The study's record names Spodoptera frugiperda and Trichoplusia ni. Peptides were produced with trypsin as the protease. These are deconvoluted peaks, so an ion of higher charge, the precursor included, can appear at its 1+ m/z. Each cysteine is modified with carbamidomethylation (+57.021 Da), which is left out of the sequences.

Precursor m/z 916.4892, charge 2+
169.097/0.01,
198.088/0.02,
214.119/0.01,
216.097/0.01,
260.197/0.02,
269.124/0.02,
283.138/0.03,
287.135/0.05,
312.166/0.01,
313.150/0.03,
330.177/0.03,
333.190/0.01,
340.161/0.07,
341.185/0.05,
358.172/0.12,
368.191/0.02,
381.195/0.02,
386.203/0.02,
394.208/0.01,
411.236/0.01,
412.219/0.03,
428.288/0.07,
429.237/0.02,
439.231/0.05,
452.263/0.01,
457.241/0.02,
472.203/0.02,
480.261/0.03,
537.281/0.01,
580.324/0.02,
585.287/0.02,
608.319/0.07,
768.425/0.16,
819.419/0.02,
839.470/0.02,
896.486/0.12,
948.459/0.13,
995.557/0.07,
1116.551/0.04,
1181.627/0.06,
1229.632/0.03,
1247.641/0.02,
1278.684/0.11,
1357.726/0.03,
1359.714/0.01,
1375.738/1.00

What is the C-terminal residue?
Lysine, written K.

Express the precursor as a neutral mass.
The m/z less the proton mass (1.00728), all multiplied by 2, is 1830.964 Da.

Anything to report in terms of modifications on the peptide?
No, none.

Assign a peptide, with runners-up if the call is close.
GSAAAVPPWVGAPNEPALK, probability 99%

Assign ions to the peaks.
[(169.097, "internal-AP"), (198.088, "b3-18"), (214.119, "internal-AAA"), (216.097, "b3"), (260.197, "y2"), (269.124, "b4-18"), (283.138, "internal-APN"), (287.135, "b4"), (330.177, "a5"), (340.161, "b5-18"), (358.172, "b5"), (381.195, "internal-PPW"), (428.288, "y4"), (439.231, "b6-18"), (457.241, "b6"), (480.261, "internal-VPPW"), (537.281, "internal-PPWVG"), (608.319, "internal-PPWVGA"), (768.425, "y7"), (819.419, "b9-18"), (839.470, "y8"), (896.486, "y9"), (995.557, "y10"), (1181.627, "y11"), (1278.684, "y12"), (1357.726, "y13-18"), (1375.738, "y13")]

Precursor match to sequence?
Theory gives m/z 916.4887; the error is then +0.6 ppm.

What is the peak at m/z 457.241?
m/z 457.241 is due to b6, that is, the first 6 residues (GSAAAV), charge 1+.